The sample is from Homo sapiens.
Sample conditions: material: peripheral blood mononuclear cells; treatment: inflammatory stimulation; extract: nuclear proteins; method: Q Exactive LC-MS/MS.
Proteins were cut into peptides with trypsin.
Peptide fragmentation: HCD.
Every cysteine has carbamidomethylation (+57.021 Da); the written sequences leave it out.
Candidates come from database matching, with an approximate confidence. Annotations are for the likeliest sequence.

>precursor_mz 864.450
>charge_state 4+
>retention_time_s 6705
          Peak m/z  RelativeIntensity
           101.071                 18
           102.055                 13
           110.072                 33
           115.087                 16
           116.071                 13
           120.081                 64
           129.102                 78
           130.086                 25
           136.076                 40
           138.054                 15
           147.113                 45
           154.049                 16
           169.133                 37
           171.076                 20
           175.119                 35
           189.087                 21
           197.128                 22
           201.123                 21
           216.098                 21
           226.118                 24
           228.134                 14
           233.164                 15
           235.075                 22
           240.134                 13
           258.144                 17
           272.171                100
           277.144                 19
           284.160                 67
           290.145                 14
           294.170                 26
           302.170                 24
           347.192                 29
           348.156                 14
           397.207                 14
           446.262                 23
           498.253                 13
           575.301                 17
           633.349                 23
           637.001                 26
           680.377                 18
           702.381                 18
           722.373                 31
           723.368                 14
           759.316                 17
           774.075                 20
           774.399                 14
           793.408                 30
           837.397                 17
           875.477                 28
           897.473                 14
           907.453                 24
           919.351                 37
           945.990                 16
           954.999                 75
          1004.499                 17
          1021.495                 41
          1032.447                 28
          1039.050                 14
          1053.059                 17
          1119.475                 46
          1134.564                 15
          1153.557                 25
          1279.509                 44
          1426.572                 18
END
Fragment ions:
| m/z | ion |
|---|---|
| 102.055 | imm(E) |
| 110.072 | imm(H) |
| 120.081 | imm(F) |
| 129.102 | y_1-H2O |
| 130.086 | y_1-NH3 |
| 136.076 | imm(Y) |
| 147.113 | y_1 |
| 169.133 | internal PV-CO |
| 197.128 | internal PV |
| 201.123 | internal VT |
| 216.098 | internal TN |
| 228.134 | internal NL |
| 258.144 | y_2-H2O |
| 277.144 | b_2-NH3 |
| 294.170 | b_2 |
| 347.192 | y_3 |
| 348.156 | internal AFE |
| 397.207 | y_7++ |
| 446.262 | y_4 |
| 575.301 | y_5 |
| 633.349 | b_5 |
| 637.001 | b_15+++ |
| 702.381 | b_17+++ |
| 722.373 | y_6 |
| 774.075 | b_19+++ |
| 793.408 | y_7 |
| 875.477 | b_7 |
| 897.473 | b_14++ |
| 907.453 | y_8 |
| 945.990 | b_15-H2O++ |
| 954.999 | b_15++ |
| 1021.495 | y_9 |
| 1053.059 | b_17++ |
| 1134.564 | y_10 |
| 1153.557 | b_9 |
Peptide matches:
- HRPELIEYDKLRKDDPVTNLNNAFEVAEK via the M+1 peak (90%)
Theoretical neutral mass: 3452.7688 Da | Backbone bonds with an ion: 16 of 28 | Observed mass: 3453.771 Da (M+1 peak) | Order not shown by the fragments: H1-R2, P3-L5, I6-E7, Y8-D9, K10-D14, P16-V17, T18-N19, A27-E28